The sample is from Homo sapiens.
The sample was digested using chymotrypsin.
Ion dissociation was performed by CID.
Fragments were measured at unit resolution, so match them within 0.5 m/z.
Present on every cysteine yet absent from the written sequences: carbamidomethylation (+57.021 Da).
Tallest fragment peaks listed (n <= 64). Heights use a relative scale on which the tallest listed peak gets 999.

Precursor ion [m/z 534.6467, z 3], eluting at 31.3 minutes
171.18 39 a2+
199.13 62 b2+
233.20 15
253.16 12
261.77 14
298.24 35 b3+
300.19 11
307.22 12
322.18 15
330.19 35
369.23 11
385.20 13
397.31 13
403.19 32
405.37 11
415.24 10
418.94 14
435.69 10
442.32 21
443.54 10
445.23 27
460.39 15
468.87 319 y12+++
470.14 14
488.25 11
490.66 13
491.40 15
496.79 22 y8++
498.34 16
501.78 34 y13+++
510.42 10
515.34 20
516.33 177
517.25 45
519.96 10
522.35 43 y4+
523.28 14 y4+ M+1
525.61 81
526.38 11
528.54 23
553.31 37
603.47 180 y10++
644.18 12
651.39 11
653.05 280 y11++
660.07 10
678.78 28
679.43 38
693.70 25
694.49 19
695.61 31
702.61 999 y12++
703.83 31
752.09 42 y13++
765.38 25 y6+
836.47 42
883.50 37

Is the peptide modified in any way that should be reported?
No, there is none to report.

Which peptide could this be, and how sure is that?
* VVVVGRQVNEPHIR, probability 0.99

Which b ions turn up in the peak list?
b2 and b3.